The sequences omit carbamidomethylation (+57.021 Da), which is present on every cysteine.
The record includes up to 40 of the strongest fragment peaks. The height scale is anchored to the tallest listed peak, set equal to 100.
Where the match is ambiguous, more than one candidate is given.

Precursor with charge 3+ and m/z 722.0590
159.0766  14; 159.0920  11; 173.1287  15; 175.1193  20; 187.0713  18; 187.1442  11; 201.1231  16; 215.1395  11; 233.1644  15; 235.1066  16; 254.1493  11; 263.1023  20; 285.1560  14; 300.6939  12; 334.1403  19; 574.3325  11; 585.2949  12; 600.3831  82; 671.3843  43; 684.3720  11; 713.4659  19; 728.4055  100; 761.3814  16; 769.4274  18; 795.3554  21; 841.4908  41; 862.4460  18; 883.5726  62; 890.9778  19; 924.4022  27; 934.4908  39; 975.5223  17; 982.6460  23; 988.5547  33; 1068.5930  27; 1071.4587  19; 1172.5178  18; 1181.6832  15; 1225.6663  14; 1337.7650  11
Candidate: LGNLGFVAGM(+15.99)SLFIGPSNVVR
Estimated confidence: 0.90
Next best: none in contention
Elemental formula: C98H158N26O27S | Calculated monoisotopic mass: 2163.1510 Da | Precursor mass error: +1.9 ppm | Matched intensity: 29% | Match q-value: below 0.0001 | Organism: Ectocarpus siliculosus | Precursor neutral mass: 2163.155 Da
Peak labels: y1 = 175.12, b3 = 285.16, y5 = 574.33, y6 = 671.38, b7-NH3 = 684.37, y7 = 728.41, y8 = 841.49, y9 = 988.55
Further peaks fit a co-eluting peptide: KIIDILNEELVGLLPVKTR, charge 3, m/z 721.78; its peaks: y5 = 600.38, y6 = 713.47, y8 = 883.57, y9 = 982.65, b9 = 1068.59, b10 = 1181.68, b12 = 1337.77

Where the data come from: Sample organism: Ectocarpus siliculosus. Recorded for this sample: strain: Ec32; material: histones from isolated nuclei; extract: acid-extracted histones, SDS-PAGE gel band, protease digest. The peptides result from digestion with trypsin. Note that the data were acquired on Q Exactive HF-X with HCD fragmentation.